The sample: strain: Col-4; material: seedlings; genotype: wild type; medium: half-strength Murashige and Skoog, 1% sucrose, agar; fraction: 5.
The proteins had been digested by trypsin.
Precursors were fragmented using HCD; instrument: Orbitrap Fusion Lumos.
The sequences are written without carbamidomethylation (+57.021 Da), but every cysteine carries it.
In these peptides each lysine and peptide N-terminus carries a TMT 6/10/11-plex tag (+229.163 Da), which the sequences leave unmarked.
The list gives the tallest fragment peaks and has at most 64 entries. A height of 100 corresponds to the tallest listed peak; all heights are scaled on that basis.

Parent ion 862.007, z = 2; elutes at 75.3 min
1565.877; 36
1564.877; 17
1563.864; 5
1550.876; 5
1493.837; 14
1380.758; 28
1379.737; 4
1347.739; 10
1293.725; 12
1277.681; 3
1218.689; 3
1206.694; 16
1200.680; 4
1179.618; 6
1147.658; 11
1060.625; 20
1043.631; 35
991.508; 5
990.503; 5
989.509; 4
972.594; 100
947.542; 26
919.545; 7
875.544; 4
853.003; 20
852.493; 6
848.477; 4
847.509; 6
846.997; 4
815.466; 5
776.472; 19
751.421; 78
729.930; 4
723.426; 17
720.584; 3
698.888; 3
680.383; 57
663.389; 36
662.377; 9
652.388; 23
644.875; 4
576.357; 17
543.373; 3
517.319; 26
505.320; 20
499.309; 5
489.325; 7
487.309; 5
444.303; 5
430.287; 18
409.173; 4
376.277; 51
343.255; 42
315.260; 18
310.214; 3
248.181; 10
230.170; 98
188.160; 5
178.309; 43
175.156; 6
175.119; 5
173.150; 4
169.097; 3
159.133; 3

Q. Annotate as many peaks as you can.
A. y7 972.594, cleaved tag 230.170, b5 751.421, b4 680.383, y1 376.277, b1 343.255, y4 663.389, y8 1043.631, y11 1380.758, b3 517.319, b7 947.542, a4 652.388, y2 505.320, parent-H2O++ 853.003, b8 1060.625, y5 776.472, b2 430.287, a1 315.260, y3 576.357, a5 723.426, y9 1206.694, y10 1293.725, b9 1147.658, b11 1347.739, b4-H2O 662.377, a3 489.325, a7 919.545, y2-H2O 487.309, b3-H2O 499.309, b6 848.477, y6 875.544, SSYA internal 409.173, b10-H2O 1200.680, PVI internal 310.214, b10 1218.689, AP internal 169.097

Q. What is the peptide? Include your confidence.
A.
#1 LSSYAPVISAEK: 99%

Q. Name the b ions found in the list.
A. b1, b2, b3, b4, b5, b6, b7, b8, b9, b10 and b11.